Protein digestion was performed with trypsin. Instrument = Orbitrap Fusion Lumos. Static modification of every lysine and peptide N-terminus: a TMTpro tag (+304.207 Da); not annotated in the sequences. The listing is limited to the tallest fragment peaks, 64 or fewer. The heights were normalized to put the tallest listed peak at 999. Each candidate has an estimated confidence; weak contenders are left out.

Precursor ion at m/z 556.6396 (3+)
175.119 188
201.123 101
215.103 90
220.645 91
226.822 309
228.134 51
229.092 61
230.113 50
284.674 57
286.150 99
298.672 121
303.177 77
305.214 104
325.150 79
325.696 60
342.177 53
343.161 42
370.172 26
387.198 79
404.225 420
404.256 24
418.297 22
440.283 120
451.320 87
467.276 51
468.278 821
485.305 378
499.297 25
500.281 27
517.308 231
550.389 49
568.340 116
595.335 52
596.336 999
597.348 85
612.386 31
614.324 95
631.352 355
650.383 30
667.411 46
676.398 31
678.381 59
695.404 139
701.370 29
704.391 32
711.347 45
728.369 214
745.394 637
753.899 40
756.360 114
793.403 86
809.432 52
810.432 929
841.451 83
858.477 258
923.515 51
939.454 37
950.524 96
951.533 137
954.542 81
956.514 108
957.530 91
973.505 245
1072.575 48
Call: YQVDINNLTQR
Certainty: 0.99
Lower-ranked matches: none
Modifications: only the fixed ones
Elemental formula: C66[13C]7H119N19[15N]2O23
Calculated mass: 1666.8963 Da
Explained intensity: 73%
Bond coverage: 10 of 10
Precursor neutral mass: 1666.897 Da
Order not fixed by the main ion series: none
Marked peaks: 596.336 [b_2] | 810.432 [b_4] | 468.278 [b_1] | 745.394 [y_6] | 404.225 [y_3] | 631.352 [y_5] | 858.477 [y_7] | 973.505 [y_8] | 517.308 [y_4] | 728.369 [y_6-NH3] | 175.119 [y_1] | 695.404 [b_3] | 440.283 [a_1] | 568.340 [a_2] | 305.214 [tag ion] | 286.150 [y_2-NH3] | 614.324 [y_5-NH3] | 215.103 [VD internal] | 793.403 [b_4-NH3] | 841.451 [y_7-NH3] | 387.198 [y_3-NH3] | 303.177 [y_2] | 229.092 [NN internal] | 678.381 [b_3-NH3] | 342.177 [INN internal] | 228.134 [QV internal] | 923.515 [b_5] | 230.113 [TQ internal] | 1072.575 [y_9] | 667.411 [a_3] | 343.161 [QVD internal] | 500.281 [y_4-NH3] | 499.297 [y_4-H2O]